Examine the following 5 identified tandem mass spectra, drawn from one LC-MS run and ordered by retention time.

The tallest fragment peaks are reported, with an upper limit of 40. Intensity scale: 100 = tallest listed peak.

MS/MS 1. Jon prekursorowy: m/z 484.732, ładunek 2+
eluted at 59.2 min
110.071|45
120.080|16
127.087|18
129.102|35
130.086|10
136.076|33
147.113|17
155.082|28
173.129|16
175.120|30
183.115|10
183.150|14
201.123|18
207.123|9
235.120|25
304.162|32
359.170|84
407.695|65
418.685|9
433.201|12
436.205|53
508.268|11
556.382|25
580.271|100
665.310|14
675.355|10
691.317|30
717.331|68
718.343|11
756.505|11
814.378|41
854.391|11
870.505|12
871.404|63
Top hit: PGPHFEER - 0.99
Peaks accounted for:
- 110.071: imm(H)
- 120.080: imm(F)
- 127.087: a2
- 155.082: b2
- 175.120: y1
- 207.123: int. PH-CO
- 235.120: int. PH
- 304.162: y2
- 359.170: y5 2+
- 407.695: y6 2+
- 433.201: y3
- 436.205: y7 2+
- 580.271: y4
- 665.310: b6
- 717.331: y5
- 814.378: y6
- 871.404: y7

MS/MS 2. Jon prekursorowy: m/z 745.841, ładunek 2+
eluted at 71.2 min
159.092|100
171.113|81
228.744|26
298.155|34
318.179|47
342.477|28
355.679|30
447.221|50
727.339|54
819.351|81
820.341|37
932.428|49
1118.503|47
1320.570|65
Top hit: AVSDWIDEQEKGN - 0.99
Peaks accounted for:
- 159.092: imm(W)
- 171.113: b2
- 318.179: y3
- 447.221: y4
- 819.351: y7
- 932.428: y8
- 1118.503: y9
- 1320.570: y11

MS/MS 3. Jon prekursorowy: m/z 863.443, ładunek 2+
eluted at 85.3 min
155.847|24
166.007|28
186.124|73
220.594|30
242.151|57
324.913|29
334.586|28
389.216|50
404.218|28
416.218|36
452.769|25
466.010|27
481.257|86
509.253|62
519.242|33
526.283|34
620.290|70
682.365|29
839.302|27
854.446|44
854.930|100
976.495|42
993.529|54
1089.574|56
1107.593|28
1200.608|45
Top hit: QLFHPEQLITGKEDA - 0.90
Peaks accounted for:
- 186.124: int. GK
- 242.151: b2
- 389.216: b3
- 416.218: int. TGKE
- 509.253: b4-NH3
- 519.242: y5
- 526.283: b4
- 620.290: y6
- 854.446: prec-H2O 2+
- 854.930: prec-NH3 2+
- 976.495: b8-NH3
- 993.529: b8
- 1089.574: b9-NH3
- 1200.608: y11

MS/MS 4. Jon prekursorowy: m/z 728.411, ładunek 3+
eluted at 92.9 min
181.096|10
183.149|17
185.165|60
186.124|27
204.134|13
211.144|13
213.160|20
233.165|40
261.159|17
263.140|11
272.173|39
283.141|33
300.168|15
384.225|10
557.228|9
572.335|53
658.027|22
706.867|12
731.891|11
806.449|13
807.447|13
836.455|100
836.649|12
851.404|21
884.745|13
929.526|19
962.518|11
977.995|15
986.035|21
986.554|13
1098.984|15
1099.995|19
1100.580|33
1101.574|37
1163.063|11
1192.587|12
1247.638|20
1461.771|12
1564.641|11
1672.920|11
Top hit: VINGKPITIFQERDPTNIK - 0.90
Peaks accounted for:
- 183.149: int. PI-CO
- 185.165: a2
- 186.124: int. GK
- 211.144: int. PI
- 213.160: b2
- 233.165: int. IF-CO
- 261.159: int. IF
- 300.168: int. NGK
- 384.225: b4
- 572.335: y5
- 806.449: b14 2+
- 836.455: y14 2+
- 962.518: b17 2+
- 986.035: y17 2+
- 1100.580: y9
- 1101.574: y9 isotope
- 1247.638: y10
- 1461.771: y12

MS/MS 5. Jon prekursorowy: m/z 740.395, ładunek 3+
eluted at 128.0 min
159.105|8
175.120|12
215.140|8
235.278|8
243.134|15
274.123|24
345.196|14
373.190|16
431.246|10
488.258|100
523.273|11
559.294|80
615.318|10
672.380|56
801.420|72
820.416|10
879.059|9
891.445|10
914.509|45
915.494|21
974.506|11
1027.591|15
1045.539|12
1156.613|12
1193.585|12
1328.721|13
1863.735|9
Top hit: MAAVLEYLTAEILELAGNAAR - 0.99
Peaks accounted for:
- 175.120: y1
- 215.140: int. LT
- 243.134: int. LE
- 274.123: b3
- 345.196: a4
- 373.190: b4
- 488.258: y5
- 559.294: y6
- 615.318: b6
- 672.380: y7
- 801.420: y8
- 914.509: y9
- 915.494: y17-NH3 2+
- 974.506: b9-H2O
- 1027.591: y10
- 1045.539: b10-H2O
- 1328.721: y13

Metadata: The sample was prepared from Mus musculus. Peptides were produced with trypsin as the protease. These are HCD spectra acquired on Orbitrap Exploris 480.